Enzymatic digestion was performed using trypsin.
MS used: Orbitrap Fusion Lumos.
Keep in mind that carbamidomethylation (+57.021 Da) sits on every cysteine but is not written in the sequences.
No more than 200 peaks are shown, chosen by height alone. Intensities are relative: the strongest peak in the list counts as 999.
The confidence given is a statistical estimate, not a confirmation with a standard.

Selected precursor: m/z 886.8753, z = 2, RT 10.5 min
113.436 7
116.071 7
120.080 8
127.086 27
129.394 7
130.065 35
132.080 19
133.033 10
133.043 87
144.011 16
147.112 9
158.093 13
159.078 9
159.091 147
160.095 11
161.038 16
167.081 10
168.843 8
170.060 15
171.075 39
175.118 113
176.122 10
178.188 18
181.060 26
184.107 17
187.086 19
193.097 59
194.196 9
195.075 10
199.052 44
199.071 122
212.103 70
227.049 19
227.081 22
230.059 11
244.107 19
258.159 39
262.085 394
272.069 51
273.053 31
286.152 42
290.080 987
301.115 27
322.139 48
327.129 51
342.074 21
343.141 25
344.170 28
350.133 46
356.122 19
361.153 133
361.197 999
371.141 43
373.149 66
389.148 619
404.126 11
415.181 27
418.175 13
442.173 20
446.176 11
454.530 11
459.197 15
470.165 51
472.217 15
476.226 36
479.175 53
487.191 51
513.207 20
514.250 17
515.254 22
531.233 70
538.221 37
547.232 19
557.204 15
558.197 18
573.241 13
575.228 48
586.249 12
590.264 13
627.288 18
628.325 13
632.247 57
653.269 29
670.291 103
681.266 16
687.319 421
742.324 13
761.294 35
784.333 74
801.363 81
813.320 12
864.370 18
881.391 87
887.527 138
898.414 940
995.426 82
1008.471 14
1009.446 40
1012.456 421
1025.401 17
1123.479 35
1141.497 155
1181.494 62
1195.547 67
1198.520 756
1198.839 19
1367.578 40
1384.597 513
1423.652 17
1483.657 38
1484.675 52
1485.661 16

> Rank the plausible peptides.
CEVWGENPNPNDWR (almost certain, 99%)

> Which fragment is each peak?
y1 +R = 175.118, y2 +W = 361.197, y3 +D = 476.226, y4 +N = 590.264, y5 +P = 687.319, y6 +N = 801.363, y7 +P = 898.414, y8 +N = 1012.456, y9 +E = 1141.497, y10 +G = 1198.520, y11 +W = 1384.597, y12 +V = 1483.657, b2 +CE = 290.080, b3 +V = 389.148, b4 +W = 575.228, b5 +G = 632.247, b6 +E = 761.294, y1-NH3 = 158.093, y2-NH3 = 344.170, y3-NH3 = 459.197, y4-NH3 = 573.241, y5-NH3 = 670.291, y6-NH3 = 784.333, y7-NH3 = 881.391, y8-NH3 = 995.426, y9-H2O = 1123.479, y10-NH3 = 1181.494, y11-NH3 = 1367.578, b2-H2O = 272.069, b3-H2O = 371.141, a1 = 133.043, a2 = 262.085, a3 = 361.153, a4 = 547.232, int(NP-CO) = 184.107, int(NP) = 212.103, int(WG) = 244.107, int(VW-CO) = 258.159, int(VW) = 286.152, int(GEN) = 301.115, int(PND) = 327.129, int(WGE) = 373.149, int(EVWG) = 472.217, int(WGEN) = 487.191, int(PNDW) = 513.207, int(PNPND) = 538.221, imm(W) = 159.091, imm(W) isotope = 160.095, y1 isotope = 176.122

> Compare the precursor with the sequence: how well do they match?
Theoretical m/z = 886.8759, thus error = -0.7 ppm.

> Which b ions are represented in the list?
b2, b3, b4, b5 and b6.